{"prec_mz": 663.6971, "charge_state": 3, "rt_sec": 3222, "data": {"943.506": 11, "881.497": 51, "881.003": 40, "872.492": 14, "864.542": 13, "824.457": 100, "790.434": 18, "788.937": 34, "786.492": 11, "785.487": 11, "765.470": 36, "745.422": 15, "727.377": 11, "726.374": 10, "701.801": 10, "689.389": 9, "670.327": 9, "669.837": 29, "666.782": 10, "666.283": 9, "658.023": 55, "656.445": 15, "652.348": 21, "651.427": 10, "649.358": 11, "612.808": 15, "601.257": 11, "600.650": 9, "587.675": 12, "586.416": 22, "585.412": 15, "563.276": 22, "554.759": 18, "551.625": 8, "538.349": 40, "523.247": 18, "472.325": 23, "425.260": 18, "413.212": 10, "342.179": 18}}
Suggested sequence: [+57.0215]-GNLASIHNFNVNLIIHR
Est. probability: 65%
Measured neutral mass: 1988.069 Da
Fragment assignments:
- 824.457: y14 2+
- 658.023: precursor-NH3 3+
- 881.497: y15 2+ isotope
- 881.003: y15 2+
- 538.349: y4
- 765.470: y6
- 788.937: y13 2+
- 669.837: b12 2+
- 563.276: b10 2+
- 554.759: b10-NH3 2+
- 425.260: y3
- 342.179: b3
- 745.422: y12 2+
- 612.808: b11 2+
- 872.492: y15-NH3 2+
- 864.542: y7
- 651.427: y5
- 726.374: b13 2+
- 413.212: b4

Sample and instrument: Taxonomy: Bos taurus. Recorded for this sample: material: feces; setting: rewilded free-ranging herd, forest and coastal foraging; extract: microbial cell protein, in-gel tryptic digest. For digestion, trypsin was used. Mass spectrometer: timsTOF Pro.